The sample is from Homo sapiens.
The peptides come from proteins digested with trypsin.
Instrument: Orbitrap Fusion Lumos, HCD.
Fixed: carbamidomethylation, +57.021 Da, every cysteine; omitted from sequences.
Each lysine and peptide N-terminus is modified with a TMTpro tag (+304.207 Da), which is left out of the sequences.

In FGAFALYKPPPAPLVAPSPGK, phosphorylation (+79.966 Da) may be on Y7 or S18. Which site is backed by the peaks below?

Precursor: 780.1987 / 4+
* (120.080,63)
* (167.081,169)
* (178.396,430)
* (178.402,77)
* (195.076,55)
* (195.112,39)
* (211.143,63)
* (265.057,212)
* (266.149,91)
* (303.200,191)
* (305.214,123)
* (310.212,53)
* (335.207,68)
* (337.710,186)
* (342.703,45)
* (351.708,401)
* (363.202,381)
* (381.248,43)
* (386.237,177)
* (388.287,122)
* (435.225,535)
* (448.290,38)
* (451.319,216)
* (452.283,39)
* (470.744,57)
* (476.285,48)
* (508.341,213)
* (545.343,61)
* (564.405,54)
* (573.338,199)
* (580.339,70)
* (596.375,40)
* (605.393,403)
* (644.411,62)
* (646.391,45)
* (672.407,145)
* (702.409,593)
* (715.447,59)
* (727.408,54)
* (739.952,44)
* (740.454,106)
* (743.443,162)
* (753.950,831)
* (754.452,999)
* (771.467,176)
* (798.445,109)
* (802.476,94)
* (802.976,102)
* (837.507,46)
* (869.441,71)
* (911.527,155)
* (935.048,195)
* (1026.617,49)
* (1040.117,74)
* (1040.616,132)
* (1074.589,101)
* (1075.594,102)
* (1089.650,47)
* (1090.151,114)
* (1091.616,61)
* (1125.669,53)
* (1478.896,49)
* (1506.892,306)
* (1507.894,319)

With the modification on S18 there is a fit to y5(2+) at 435.225, b8(2+) at 753.950 and b8 at 1506.892; with it on Y7 there is not. S18 is the modified position, so the peptide reads FGAFALYKPPPAPLVAPS[+79.9663]PGK.

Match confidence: 99%
Fragment matches: y1 (451.32), y2 (508.34), y3 (605.39), y3(2+) (303.20), y5 (869.44), y5(2+) (435.23), y6(2+) (470.74), b1 (452.28), b3 (580.34), b4 (727.41), b5 (798.45), b6 (911.53), b7 (1074.59), b8 (1506.89), b8(2+) (753.95), b9(2+) (802.48), b12(2+) (935.05), b14(2+) (1040.12), b15(2+) (1089.65), y4-98(2+) (337.71), y5-98 (771.47), y5-98(2+) (386.24), a8 (1478.90), int. PP (195.11), int. PL (211.14), int. PS[+79.9663] (265.06), int. PPA (266.15), int. PLV (310.21), int. PPPA (363.20), int. APLV (381.25), int. PPAPL (476.29), int. PPPAPL (573.34), int. YK (596.38), immonium F (120.08), intact tag (305.21), b8(2+) M+1 (754.45), b9(2+) M+1 (802.98), b14(2+) M+1 (1040.62), b7 M+1 (1075.59), b15(2+) M+1 (1090.15), b8 M+1 (1507.89)